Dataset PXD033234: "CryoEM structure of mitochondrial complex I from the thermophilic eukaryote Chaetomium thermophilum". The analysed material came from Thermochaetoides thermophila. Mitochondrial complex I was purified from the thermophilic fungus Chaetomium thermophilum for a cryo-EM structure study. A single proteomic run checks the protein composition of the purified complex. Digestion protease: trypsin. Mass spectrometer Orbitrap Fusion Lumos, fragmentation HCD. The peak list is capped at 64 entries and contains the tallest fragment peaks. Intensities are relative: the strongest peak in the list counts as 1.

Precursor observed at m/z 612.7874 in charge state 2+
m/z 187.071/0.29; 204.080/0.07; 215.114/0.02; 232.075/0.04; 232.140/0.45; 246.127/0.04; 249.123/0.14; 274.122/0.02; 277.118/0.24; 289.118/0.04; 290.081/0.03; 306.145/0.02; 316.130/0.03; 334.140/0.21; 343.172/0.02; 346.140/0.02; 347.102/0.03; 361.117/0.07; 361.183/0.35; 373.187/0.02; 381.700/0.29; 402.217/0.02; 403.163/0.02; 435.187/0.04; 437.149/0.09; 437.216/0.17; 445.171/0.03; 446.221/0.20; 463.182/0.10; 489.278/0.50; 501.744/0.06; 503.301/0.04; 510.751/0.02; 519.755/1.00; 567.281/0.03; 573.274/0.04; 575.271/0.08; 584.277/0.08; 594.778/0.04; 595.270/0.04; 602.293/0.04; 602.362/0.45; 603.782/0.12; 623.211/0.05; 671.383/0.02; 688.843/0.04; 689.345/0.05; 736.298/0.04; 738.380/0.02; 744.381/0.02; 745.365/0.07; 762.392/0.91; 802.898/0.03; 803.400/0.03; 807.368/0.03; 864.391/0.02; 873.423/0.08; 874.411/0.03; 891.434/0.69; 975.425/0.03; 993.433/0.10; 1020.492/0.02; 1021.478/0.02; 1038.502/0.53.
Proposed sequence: GEFEC[Carbamidomethyl]LKEGR
Match confidence: 99%
PTMs: carbamidomethylation on C5
Formula: C51H81N15O18S
Calculated mass: 1223.5605 Da
Intensity explained: 91%
Bond coverage: 8 of 9
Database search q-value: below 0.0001
Protein match: NADH-ubiquinone oxidoreductase (CTHT_0010950, G0S0R3)
Position in protein: 65-74
Protein's organism: Chaetomium thermophilum
Labelled peaks: {"y2": 232.140, "y3": 361.183, "y4": 489.278, "y5": 602.362, "y6": 762.392, "y6(2+)": 381.700, "y7": 891.434, "y7(2+)": 446.221, "y8": 1038.502, "y8(2+)": 519.755, "y9(2+)": 584.277, "b2": 187.071, "b3": 334.140, "b4": 463.182, "b5": 623.211, "b6": 736.298, "b7": 864.391, "b8": 993.433, "y2-NH3": 215.114, "y3-H2O": 343.172, "y6-H2O": 744.381, "y6-NH3": 745.365, "y6-NH3(2+)": 373.187, "y7-H2O": 873.423, "y7-NH3": 874.411, "y7-H2O(2+)": 437.216, "y8-H2O": 1020.492, "y8-NH3": 1021.478, "y8-H2O(2+)": 510.751, "y9-H2O(2+)": 575.271, "b3-H2O": 316.130, "b4-H2O": 445.171, "b8-H2O": 975.425, "a3": 306.145, "a4": 435.187, "p-H2O(2+)": 603.782, "internal C[Carbamidomethyl]L-CO": 246.127, "internal EF-CO": 249.123, "internal C[Carbamidomethyl]L": 274.122, "internal EF": 277.118, "internal EC[Carbamidomethyl]": 290.081, "internal C[Carbamidomethyl]LK": 402.217, "internal EC[Carbamidomethyl]L": 403.163, "internal FEC[Carbamidomethyl]": 437.149}